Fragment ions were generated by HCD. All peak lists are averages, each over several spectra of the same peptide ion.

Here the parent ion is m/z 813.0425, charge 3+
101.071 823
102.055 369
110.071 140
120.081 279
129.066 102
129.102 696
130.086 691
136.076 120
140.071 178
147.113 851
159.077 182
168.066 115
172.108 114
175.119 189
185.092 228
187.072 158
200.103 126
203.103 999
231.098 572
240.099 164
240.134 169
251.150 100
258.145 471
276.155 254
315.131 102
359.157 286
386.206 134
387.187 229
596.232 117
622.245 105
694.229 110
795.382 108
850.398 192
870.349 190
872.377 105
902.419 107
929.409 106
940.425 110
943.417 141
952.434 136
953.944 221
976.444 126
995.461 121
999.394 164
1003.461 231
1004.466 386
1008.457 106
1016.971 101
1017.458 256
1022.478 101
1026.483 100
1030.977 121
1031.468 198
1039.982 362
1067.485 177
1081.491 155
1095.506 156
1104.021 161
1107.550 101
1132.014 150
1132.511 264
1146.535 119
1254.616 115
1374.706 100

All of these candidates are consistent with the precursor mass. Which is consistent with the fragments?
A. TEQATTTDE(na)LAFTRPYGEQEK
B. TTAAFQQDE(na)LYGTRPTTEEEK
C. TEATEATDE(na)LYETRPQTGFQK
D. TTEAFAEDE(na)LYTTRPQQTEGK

Option: A; peptide: TEQATTTDE(na)LAFTRPYGEQEK.

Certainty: 0.99
Identified fragments: 101.071 imm Q, 102.055 imm E, 120.081 imm F, 129.102 y1-H2O+, 130.086 y1-NH3+, 136.076 imm Y, 147.113 y1+, 159.077 internal-GE-CO, 172.108 internal-QA-CO, 187.072 internal-GE, 200.103 internal-QA, 203.103 a2+, 231.098 b2+, 258.145 y2-H2O+, 276.155 y2+, 315.131 internal-GEQ, 359.157 b3+, 386.206 y3-H2O+, 387.187 y3-NH3+, 795.382 y13++, 850.398 y7+, 953.944 y16++, 995.461 y17-H2O++, 999.394 b9+, 1004.466 y17++, 1008.457 b18-H2O++, 1017.458 b18++, 1030.977 y18-H2O++, 1031.468 y18-NH3++, 1039.982 y18++, 1081.491 b19++, 1095.506 y19-NH3++, 1104.021 y19++, 1107.550 y9+, 1254.616 y10+